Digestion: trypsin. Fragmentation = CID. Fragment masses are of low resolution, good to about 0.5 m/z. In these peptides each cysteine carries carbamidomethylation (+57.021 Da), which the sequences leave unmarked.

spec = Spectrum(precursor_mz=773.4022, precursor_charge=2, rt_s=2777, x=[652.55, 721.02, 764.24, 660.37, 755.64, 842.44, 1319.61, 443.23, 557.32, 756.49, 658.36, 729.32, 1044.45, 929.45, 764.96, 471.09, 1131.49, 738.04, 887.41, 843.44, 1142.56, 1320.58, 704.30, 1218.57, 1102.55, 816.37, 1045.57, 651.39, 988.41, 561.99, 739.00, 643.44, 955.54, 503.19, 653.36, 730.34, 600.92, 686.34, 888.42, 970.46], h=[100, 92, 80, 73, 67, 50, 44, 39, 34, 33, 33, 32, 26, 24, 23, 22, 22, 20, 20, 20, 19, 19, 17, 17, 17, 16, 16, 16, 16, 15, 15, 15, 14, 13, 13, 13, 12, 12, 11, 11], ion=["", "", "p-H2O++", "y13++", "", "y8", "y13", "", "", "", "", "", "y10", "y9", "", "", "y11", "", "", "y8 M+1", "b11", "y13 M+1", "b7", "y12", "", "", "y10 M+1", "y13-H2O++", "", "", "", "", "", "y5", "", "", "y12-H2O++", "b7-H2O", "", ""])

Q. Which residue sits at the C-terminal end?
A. Lysine, written K.

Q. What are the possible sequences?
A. IITSSDSPLEVEAGK
Chance of being right: 99%
Next best: none in contention

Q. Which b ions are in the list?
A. b7 and b11.

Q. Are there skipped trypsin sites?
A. None present.

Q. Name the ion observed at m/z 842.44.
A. mz=842.44; ion=y8; description=the last 8 residues (PLEVEAGK), charge 1+

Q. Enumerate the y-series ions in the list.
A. y5, y8, y9, y10, y11, y12 and y13.